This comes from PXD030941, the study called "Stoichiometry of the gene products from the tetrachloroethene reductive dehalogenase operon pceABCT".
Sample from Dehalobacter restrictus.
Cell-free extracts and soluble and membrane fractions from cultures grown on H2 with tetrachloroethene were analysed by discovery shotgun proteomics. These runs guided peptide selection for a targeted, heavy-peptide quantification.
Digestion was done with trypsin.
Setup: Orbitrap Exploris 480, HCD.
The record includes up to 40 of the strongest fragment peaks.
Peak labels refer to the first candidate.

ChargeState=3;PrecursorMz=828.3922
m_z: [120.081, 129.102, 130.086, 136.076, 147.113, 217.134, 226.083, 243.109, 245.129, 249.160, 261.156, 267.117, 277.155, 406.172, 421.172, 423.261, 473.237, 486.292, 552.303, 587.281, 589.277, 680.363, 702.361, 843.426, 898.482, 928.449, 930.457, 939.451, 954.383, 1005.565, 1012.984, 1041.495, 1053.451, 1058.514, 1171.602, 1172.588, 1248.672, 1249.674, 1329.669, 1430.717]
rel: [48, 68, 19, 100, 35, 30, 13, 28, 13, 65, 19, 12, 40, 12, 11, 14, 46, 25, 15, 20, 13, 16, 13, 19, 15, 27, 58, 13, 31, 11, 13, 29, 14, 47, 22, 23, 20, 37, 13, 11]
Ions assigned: [(147.113, "y1"), (423.261, "y3"), (552.303, "y4"), (680.363, "y5"), (843.426, "y6"), (930.457, "y7"), (1058.514, "y8"), (1171.602, "y9"), (1329.669, "y11"), (1430.717, "y12"), (277.155, "b2"), (954.383, "b8"), (1053.451, "b9"), (129.102, "y1-H2O"), (130.086, "y1-NH3"), (1041.495, "y8-NH3"), (249.160, "a2"), (421.172, "int. YQE"), (120.081, "Imm-F"), (136.076, "Imm-Y")]
Proposed peptide: IYFDGDDQVTSAIQSYQEYIK
Probability: 0.99
Mods: none | Formula: C112H163N25O39 | Calculated mass: 2482.1540 Da | Mass error: +0.3 ppm | From protein: Isoleucine--tRNA ligase (ileS, A0A857DG91) | Residues: 979-999 | Taxon: Dehalobacter restrictus | Precursor neutral mass: 2482.155 Da